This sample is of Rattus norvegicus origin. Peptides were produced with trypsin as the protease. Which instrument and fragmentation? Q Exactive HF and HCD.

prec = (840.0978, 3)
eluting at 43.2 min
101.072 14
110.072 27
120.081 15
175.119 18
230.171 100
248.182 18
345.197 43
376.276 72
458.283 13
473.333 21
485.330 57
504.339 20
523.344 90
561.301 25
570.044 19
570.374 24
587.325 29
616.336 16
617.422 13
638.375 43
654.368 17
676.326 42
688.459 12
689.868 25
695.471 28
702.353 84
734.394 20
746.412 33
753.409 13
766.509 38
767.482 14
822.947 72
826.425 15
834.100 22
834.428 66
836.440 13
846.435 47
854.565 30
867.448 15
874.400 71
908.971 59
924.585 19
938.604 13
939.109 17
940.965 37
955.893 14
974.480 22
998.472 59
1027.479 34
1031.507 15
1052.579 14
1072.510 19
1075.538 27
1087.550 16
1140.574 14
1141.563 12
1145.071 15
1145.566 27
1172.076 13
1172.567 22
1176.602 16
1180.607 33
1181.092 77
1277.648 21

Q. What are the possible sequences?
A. [+229.1629]-DIEDGDK[+229.1629]FIC[+57.0215]NDDFK[+229.1629]
Estimated confidence: confident, 99%

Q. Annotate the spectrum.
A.
230.171	cleaved tag
523.344	y2+
702.353	b4+
376.276	y1+
822.947	y9++
874.400	b6+
834.428	precursor-NH3+++
998.472	b13++
908.971	y11++
638.375	y3+
345.197	b1+
940.965	b12++
1027.479	y6+
746.412	b9++
587.325	b3+
689.868	b8++
834.100	precursor-H2O+++
616.336	b7++
1087.550	y14++
867.448	y5+
826.425	b10++
120.081	immonium F
458.283	b2+
753.409	y4+